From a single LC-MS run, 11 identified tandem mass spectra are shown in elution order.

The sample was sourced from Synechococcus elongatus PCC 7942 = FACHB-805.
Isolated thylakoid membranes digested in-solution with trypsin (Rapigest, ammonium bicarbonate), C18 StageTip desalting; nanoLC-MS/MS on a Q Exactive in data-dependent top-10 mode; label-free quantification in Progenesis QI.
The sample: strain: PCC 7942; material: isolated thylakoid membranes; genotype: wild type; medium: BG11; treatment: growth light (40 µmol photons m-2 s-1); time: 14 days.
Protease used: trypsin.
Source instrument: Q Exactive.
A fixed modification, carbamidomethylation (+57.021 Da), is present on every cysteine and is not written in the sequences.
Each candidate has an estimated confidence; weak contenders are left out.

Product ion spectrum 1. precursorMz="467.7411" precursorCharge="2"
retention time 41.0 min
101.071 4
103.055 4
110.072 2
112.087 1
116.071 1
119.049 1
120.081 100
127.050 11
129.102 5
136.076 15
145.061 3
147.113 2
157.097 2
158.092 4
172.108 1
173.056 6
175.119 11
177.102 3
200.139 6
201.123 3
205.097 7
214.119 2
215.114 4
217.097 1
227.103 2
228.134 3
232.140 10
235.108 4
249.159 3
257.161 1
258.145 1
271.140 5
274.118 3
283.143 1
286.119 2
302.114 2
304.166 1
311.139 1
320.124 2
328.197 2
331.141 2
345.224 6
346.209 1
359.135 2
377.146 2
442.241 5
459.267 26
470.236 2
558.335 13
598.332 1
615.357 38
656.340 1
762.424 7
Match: GDFGVNIGR
How sure: secure, 99%
Annotated peaks: 120.081 [immonium F], 615.357 [y6], 459.267 [y4], 558.335 [y5], 175.119 [y1], 232.140 [y2], 762.424 [y7], 205.097 [int FG], 345.224 [y3], 200.139 [int NI-CO], 173.056 [b2], 129.102 [int GV-CO], 271.140 [int GVN], 442.241 [y4-NH3], 215.114 [y2-NH3], 158.092 [y1-NH3], 145.061 [a2], 177.102 [int FG-CO], 228.134 [int NI], 328.197 [y3-NH3], 302.114 [b3-H2O], 359.135 [b4-H2O], 157.097 [int GV], 214.119 [int VN], 377.146 [b4], 320.124 [b3], 112.087 [immonium R-NH3], 598.332 [y6-NH3], 304.166 [int FGV]

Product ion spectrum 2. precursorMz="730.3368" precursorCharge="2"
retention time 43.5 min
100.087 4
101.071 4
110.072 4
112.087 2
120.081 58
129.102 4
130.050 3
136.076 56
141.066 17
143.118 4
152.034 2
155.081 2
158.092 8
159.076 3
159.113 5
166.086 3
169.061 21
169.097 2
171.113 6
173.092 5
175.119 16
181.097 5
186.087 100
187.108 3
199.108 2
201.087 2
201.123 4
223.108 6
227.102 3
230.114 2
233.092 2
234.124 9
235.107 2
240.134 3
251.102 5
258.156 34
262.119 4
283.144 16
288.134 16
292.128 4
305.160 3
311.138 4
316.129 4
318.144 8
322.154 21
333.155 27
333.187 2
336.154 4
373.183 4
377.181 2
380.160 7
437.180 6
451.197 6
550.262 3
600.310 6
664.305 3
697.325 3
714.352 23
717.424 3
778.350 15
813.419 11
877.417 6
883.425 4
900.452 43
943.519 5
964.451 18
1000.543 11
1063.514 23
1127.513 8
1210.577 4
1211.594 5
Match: ANFYSVNNLDM[+15.9949]R
How sure: secure, 99%
Annotated peaks: 186.087 [b2], 120.081 [immonium F], 136.076 [immonium Y], 900.452 [y8-CH4SO], 258.156 [y2-CH4SO], 333.155 [b3], 1063.514 [y9-CH4SO], 714.352 [y6-CH4SO], 169.061 [b2-NH3], 322.154 [y2], 964.451 [y8], 175.119 [y1], 283.144 [int FY-CO], 778.350 [y6], 813.419 [y7-CH4SO], 234.124 [int NF-CO], 1127.513 [y9], 158.092 [a2], 223.108 [int YS-CO], 600.310 [y5-CH4SO], 437.180 [y3], 877.417 [y7], 159.113 [int SV-CO], 251.102 [int YS], 311.138 [int FY], 262.119 [int NF], 1210.577 [y10-CH4SO], 316.129 [b3-NH3], 373.183 [y3-CH4SO], 664.305 [y5], 187.108 [int SV], 305.160 [a3], 550.262 [y4], 112.087 [immonium R-NH3], 169.097 [int SV-H2O], 233.092 [int YS-H2O]

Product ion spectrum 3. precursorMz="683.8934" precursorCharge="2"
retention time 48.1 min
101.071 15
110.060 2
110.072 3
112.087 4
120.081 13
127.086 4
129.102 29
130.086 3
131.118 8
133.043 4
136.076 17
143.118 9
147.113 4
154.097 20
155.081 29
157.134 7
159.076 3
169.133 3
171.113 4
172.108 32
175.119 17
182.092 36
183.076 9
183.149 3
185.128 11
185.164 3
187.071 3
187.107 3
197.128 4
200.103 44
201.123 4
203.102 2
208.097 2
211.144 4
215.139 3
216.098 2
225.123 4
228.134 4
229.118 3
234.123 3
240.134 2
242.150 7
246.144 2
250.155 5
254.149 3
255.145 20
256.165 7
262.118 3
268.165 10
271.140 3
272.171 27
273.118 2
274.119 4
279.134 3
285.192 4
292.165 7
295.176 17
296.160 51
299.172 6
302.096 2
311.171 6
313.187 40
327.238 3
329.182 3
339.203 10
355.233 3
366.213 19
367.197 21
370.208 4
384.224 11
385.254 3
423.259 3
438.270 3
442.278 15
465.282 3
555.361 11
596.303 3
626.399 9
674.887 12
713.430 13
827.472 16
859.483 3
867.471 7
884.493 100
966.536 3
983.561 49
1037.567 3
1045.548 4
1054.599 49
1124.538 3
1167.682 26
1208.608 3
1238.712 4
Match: QALAVGNSALGLPR
How sure: secure, 99%
Annotated peaks: 884.493 [y9], 296.160 [b3-NH3], 1054.599 [y11], 983.561 [y10], 200.103 [b2], 313.187 [b3], 182.092 [b2-H2O], 172.108 [a2], 272.171 [y2], 1167.682 [y12], 367.197 [b4-NH3], 255.145 [y2-NH3], 366.213 [b4-H2O], 295.176 [b3-H2O], 175.119 [y1], 827.472 [y8], 442.278 [y4], 101.071 [a1], 713.430 [y7], 674.887 [precursor-H2O(2+)], 555.361 [y5], 384.224 [b4], 185.128 [int AL], 268.165 [int GLP], 183.076 [b2-NH3], 626.399 [y6], 143.118 [int AV-CO], 867.471 [y9-NH3], 157.134 [int AL-CO], 256.165 [int ALA], 242.150 [int ALG], 1238.712 [y13], 285.192 [a3], 112.087 [immonium R-NH3], 211.144 [int LP], 228.134 [int AVG], 171.113 [int AV], 183.149 [int LP-CO], 329.182 [int SALG], 385.254 [y3], 465.282 [b5-H2O], 966.536 [y10-NH3], 271.140 [int VGN], 355.233 [int ALAV], 159.076 [int SA], 1037.567 [y11-NH3], 273.118 [int NSA]

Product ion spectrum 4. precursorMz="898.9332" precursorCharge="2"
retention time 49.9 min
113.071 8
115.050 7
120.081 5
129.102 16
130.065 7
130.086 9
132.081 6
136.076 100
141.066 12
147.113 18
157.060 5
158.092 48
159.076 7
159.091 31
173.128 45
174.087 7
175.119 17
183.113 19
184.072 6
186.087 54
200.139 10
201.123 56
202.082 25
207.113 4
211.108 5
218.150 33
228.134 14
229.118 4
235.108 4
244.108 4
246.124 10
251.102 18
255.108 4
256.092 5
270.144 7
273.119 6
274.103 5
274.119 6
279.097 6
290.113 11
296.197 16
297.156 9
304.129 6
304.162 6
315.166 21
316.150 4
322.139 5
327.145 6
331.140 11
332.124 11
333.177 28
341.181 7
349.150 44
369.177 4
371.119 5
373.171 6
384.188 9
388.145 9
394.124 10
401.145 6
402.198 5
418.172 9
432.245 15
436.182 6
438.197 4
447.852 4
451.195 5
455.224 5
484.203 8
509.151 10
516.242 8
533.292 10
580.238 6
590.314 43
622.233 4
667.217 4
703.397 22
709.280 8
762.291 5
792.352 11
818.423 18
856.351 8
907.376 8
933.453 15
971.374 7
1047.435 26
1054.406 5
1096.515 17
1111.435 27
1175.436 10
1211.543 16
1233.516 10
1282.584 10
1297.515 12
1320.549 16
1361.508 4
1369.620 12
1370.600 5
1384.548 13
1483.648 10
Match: ISINSADYDDIGTVDAK
How sure: secure, 99%
Annotated peaks: 136.076 [immonium Y], 201.123 [b2], 173.128 [a2], 590.314 [y6], 218.150 [y2], 333.177 [y3], 202.082 [int NS], 703.397 [y7], 315.166 [y3-H2O], 183.113 [b2-H2O], 147.113 [y1], 818.423 [y8], 251.102 [int DY-CO], 1096.515 [y10], 1211.543 [y11], 296.197 [b3-H2O], 129.102 [y1-H2O], 432.245 [y4], 933.453 [y9], 228.134 [int IN], 141.066 [int SA-H2O], 1369.620 [y13], 1483.648 [y14], 1282.584 [y12], 394.124 [int DYD], 509.151 [int DYDD], 200.139 [y2-H2O], 533.292 [y5], 388.145 [int NSAD], 130.086 [y1-NH3], 174.087 [int NS-CO], 159.076 [int SA], 184.072 [int NS-H2O], 273.119 [int NSA], 373.171 [int GTVD], 279.097 [int DY], 256.092 [int SAD-H2O], 402.198 [int SINS], 274.103 [int SAD], 316.150 [y3-NH3], 255.108 [int NSA-H2O], 229.118 [int DI]

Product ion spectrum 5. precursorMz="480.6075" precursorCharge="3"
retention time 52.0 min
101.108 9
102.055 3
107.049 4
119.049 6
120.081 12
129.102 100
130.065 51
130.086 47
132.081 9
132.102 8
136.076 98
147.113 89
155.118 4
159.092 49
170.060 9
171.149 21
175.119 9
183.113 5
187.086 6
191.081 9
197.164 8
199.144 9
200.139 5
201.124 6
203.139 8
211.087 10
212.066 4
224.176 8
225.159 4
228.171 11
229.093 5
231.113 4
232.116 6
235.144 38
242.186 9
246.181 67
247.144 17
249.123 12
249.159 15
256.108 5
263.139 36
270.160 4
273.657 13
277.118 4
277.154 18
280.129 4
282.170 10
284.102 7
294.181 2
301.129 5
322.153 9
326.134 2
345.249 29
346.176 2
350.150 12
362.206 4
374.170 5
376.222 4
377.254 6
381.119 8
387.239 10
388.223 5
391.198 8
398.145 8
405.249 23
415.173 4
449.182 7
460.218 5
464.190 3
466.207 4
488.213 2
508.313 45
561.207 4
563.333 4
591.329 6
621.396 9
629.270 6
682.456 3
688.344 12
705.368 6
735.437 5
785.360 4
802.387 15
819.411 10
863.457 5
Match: KLYWNNLYVVK
How sure: secure, 99%
Annotated peaks: 129.102 [y1-H2O], 136.076 [immonium Y], 147.113 [y1], 246.181 [y2], 159.092 [immonium W], 130.086 [y1-NH3], 508.313 [y4], 235.144 [int YV-CO], 263.139 [int YV], 345.249 [y3], 405.249 [b3], 171.149 [int VV-CO], 277.154 [int LY], 802.387 [b6-NH3], 249.159 [int LY-CO], 350.150 [int YW], 688.344 [b5-NH3], 228.171 [y2-H2O], 819.411 [b6], 387.239 [b3-H2O], 322.153 [int YW-CO], 242.186 [b2], 199.144 [int VV], 621.396 [y5], 101.108 [a1], 224.176 [b2-H2O], 391.198 [int NLY], 377.254 [a3], 705.368 [b5], 591.329 [b4], 301.129 [int WN], 388.223 [b3-NH3], 735.437 [y6], 229.093 [int NN], 563.333 [a4], 376.222 [int LYV], 225.159 [b2-NH3], 362.206 [int YVV], 415.173 [int WNN], 464.190 [int YWN]

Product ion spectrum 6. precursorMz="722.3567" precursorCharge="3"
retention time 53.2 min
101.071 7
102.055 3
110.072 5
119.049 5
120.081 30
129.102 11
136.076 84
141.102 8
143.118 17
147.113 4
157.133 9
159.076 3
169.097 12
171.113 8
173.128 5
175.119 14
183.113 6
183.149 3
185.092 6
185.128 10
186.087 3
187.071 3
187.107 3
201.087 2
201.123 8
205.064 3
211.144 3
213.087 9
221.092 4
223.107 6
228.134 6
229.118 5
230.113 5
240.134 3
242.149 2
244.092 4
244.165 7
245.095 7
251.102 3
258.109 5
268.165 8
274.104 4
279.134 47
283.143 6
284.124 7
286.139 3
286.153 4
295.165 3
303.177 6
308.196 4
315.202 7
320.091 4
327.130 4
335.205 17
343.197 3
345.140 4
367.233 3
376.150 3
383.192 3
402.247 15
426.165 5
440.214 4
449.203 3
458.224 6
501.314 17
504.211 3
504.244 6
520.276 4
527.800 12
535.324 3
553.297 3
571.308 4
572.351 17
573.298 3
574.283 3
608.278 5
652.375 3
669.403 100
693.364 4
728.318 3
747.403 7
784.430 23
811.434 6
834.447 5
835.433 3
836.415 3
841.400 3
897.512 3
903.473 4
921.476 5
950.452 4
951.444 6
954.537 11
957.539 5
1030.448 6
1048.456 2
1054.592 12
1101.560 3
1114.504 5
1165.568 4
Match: LSGEALM[+15.9949]GDASYGIDPAVVQR
How sure: secure, 99%
Annotated peaks: 669.403 [y6], 136.076 [immonium Y], 784.430 [y7], 572.351 [y5], 143.118 [int GI-CO], 335.205 [y6(2+)], 501.314 [y4], 402.247 [y3], 175.119 [y1], 169.097 [int PA], 954.537 [y9], 185.128 [int AL], 157.133 [int AL-CO], 213.087 [int DP], 141.102 [int PA-CO], 268.165 [int PAV], 171.113 [int GI], 201.123 [b2], 101.071 [immonium Q], 284.124 [int DPA], 223.107 [int SY-CO], 458.224 [b5], 1030.448 [b11-H2O], 228.134 [int VQ], 185.092 [int DP-CO], 303.177 [y2], 183.113 [b2-H2O], 258.109 [int GEA], 229.118 [int ID], 173.128 [a2], 274.104 [int SGE], 244.092 [int GDA], 345.140 [int SGEA], 440.214 [b5-H2O], 320.091 [int M[+15.9949]GD], 571.308 [b6], 286.153 [y2-NH3], 221.092 [int YG], 897.512 [y8], 652.375 [y6-NH3], 187.071 [int GE], 205.064 [int M[+15.9949]G], 286.139 [int GID], 251.102 [int SY], 449.203 [int YGID], 367.233 [int PAVV], 240.134 [b3-H2O], 383.192 [int GIDP], 553.297 [b6-H2O], 102.055 [immonium E], 159.076 [int AS], 201.087 [int EA], 1048.456 [b11]

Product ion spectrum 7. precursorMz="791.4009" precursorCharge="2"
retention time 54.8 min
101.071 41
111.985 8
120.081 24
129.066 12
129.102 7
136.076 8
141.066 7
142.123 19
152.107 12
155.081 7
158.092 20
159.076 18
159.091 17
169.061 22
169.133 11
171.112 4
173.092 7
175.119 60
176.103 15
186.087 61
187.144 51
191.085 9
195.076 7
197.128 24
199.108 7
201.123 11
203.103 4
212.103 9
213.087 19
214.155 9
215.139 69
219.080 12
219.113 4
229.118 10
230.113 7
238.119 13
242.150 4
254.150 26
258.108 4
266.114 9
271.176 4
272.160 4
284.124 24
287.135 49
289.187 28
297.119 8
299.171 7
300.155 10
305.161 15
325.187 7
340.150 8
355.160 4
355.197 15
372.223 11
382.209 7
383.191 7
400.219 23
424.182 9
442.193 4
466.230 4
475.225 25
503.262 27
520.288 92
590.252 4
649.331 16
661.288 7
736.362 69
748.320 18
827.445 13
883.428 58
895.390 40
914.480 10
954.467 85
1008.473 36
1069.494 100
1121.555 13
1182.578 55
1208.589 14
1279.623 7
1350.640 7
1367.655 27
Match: LTGQLDAFSEPTFR
How sure: secure, 99%
Annotated peaks: 1069.494 [y9], 520.288 [y4], 954.467 [y8], 736.362 [y6], 215.139 [b2], 186.087 [int GQ], 175.119 [y1], 883.428 [y7], 1182.578 [y10], 187.144 [a2], 287.135 [int TGQ], 101.071 [immonium Q], 503.262 [y4-NH3], 1367.655 [y12], 254.150 [b3-H2O], 197.128 [b2-H2O], 120.081 [immonium F], 400.219 [b4], 158.092 [y1-NH3], 159.076 [int TG], 649.331 [y5], 305.161 [y2-NH3], 372.223 [a4], 201.123 [int LD-CO], 229.118 [int LD], 300.155 [int LDA], 214.155 [int QL-CO], 299.171 [int GQL], 1350.640 [y12-NH3], 199.108 [int PT], 382.209 [b4-H2O], 383.191 [b4-NH3], 141.066 [int TG-H2O], 242.150 [int QL], 219.113 [int AF], 272.160 [b3], 171.112 [int PT-CO]

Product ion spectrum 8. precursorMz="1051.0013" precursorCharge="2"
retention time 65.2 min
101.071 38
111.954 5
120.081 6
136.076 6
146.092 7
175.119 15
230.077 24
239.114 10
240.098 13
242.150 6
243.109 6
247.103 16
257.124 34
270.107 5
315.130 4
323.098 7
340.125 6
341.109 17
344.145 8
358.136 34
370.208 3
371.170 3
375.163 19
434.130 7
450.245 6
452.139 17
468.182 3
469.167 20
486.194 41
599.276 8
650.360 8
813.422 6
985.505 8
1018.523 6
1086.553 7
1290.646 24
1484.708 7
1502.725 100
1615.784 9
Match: DNQQIPDGFTATYSLQFR
How sure: secure, 99%
Annotated peaks: 1502.725 [y13], 486.194 [b4], 101.071 [immonium Q], 257.124 [int QQ], 358.136 [b3], 1290.646 [y11], 230.077 [b2], 469.167 [b4-NH3], 341.109 [b3-NH3], 175.119 [y1], 650.360 [y5], 985.505 [y8], 599.276 [b5], 1086.553 [y9], 1484.708 [y13-H2O], 340.125 [b3-H2O], 813.422 [y6], 136.076 [immonium Y], 243.109 [int NQ], 242.150 [int QI], 450.245 [y3], 120.081 [immonium F], 270.107 [int PDG], 371.170 [int NQQ], 468.182 [b4-H2O], 370.208 [int QQI]

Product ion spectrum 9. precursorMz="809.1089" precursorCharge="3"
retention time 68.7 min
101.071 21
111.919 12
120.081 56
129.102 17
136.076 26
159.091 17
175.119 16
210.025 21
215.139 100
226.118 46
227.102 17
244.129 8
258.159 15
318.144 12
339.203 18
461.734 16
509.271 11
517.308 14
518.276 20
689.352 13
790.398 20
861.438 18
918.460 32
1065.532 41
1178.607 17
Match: QDKVPEPQILVIFGATGDLTQR
How sure: probable, 90%
Annotated peaks: 215.139 [int LT], 120.081 [immonium F], 226.118 [int PQ], 1065.532 [y10], 918.460 [y9], 101.071 [a1], 790.398 [y7], 518.276 [b9(2+)], 339.203 [int PQI], 861.438 [y8], 227.102 [int PE], 1178.607 [y11], 461.734 [b8(2+)], 175.119 [y1], 517.308 [y4], 689.352 [y6], 509.271 [b9-H2O(2+)], 244.129 [int DK]

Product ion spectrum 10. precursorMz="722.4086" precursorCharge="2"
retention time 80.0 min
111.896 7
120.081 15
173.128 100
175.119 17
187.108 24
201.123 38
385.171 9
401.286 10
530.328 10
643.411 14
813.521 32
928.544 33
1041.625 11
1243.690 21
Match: SLSDLDGLIEILR
How sure: secure, 99%
Annotated peaks: 173.128 [a2], 201.123 [b2], 928.544 [y8], 813.521 [y7], 1243.690 [y11], 175.119 [y1], 643.411 [y5], 1041.625 [y9], 530.328 [y4], 401.286 [y3], 385.171 [b4-H2O]

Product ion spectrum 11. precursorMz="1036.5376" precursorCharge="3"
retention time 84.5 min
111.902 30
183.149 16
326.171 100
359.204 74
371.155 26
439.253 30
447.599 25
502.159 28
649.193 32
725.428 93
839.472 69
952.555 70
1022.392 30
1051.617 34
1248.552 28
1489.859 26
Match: ILPCEDM[+15.9949]PYLPDGTPLDIVLNPLGVPSR
How sure: probable, 90%
Annotated peaks: 326.171 [int LPD], 725.428 [y7], 359.204 [y3], 952.555 [y9], 839.472 [y8], 1051.617 [y10], 649.193 [int PCEDM[+15.9949]], 439.253 [int PLDI], 502.159 [int PCED], 1248.552 [b10], 371.155 [int PDGT], 1489.859 [y14]